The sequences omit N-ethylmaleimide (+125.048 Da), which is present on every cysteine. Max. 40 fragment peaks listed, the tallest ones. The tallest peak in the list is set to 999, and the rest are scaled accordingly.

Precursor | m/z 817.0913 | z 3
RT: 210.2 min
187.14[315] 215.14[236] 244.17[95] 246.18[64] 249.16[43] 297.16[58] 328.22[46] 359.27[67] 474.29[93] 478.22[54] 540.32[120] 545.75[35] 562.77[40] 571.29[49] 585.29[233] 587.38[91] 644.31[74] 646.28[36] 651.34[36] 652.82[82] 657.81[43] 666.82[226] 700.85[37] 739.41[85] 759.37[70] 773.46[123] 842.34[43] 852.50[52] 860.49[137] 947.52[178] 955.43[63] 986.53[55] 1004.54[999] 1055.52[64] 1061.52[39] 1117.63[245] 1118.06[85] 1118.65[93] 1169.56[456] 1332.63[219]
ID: TLIM(+15.99)VAHTDGNYLGSSWLDIVK [strong]
Modified residues: oxidation on M4 | Cleavages seen: 13 of 21 | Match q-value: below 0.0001 | Protein: LD29171p (Sec71, Q9VJW1) | Residues: 914-935 | Taxon: Drosophila melanogaster | Order taken from the database: T1-L2, M4-G10, V21-K22
Assignments:
246.18,y2
359.27,y3
474.29,y4
587.38,y5
773.46,y6
860.49,y7
947.52,y8
1004.54,y9
1117.63,y10
1061.52,y19++
1118.06,y20++
215.14,b2
328.22,b3
1055.52,b10
1169.56,b11
585.29,b11++
1332.63,b12
666.82,b12++
986.53,y9-H2O
657.81,b12-H2O++
187.14,a2

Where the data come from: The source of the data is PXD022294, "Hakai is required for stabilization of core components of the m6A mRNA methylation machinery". Sample origin: Drosophila melanogaster. Sample details: strain: S2R+; material: cells; genotype: control knockdown (lacZ dsRNA). Digestion enzyme: trypsin. The measurements used Q Exactive Plus as the mass spectrometer and HCD for fragmentation.